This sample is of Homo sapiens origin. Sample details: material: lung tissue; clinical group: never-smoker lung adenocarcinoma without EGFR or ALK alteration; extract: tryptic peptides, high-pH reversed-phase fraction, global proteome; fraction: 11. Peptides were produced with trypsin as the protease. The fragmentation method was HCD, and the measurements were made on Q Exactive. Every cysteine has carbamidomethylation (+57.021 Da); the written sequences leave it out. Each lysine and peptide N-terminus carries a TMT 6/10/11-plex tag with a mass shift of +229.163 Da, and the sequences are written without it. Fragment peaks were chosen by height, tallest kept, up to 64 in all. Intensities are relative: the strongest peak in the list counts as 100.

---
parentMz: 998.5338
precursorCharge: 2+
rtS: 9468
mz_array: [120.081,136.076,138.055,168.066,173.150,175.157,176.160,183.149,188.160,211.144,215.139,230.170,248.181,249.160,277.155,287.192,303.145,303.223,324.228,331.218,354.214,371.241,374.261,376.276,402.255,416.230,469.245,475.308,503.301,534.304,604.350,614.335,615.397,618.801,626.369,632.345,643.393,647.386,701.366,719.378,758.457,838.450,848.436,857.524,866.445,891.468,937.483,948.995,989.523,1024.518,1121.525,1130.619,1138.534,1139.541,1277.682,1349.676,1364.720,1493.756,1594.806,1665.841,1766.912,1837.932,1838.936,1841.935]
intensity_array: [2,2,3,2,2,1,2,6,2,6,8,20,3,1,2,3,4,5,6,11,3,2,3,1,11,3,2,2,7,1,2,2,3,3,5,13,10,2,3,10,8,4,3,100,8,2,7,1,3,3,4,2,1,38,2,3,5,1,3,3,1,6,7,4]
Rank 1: TATESFASDPILYRPV
Match probability: 0.99
Close rivals: -
PTMs: only the fixed ones | Monoisotopic mass: 1995.0516 Da | Cleavages seen: 13 of 15 | Protein match: Pyruvate kinase PKM (PKM, P14618) | Position in protein: 93-108 | Peptide ends: one end was not made by the enzyme | Order taken from the database: P10-I11, P15-V16
Matched peaks:
F immonium 120.08
Y immonium 136.08
internal-PI-28 183.15
internal-PI 211.14
y(2) 215.14
whole tag 230.17
internal-LY-28 249.16
internal-LY 277.16
a(1) 303.22
internal-PIL 324.23
b(1) 331.22
y(3)-17 354.21
y(3) 371.24
a(2) 374.26
b(2) 402.26
a(3) 475.31
b(3) 503.30
y(4) 534.30
a(4) 604.35
b(4)-18 614.34
b(4) 632.35
internal-PILYR 643.39
y(5) 647.39
b(5)-18 701.37
b(5) 719.38
a(6) 838.45
b(6)-18 848.44
y(7) 857.52
b(6) 866.45
b(14)(2+) 891.47
b(7) 937.48
parent-18(2+) 989.52
b(8) 1024.52
b(9)-18 1121.53
y(10) 1130.62
b(9) 1139.54
y(11) 1277.68
b(11) 1349.68
y(12) 1364.72
y(13) 1493.76
y(14) 1594.81
y(15) 1665.84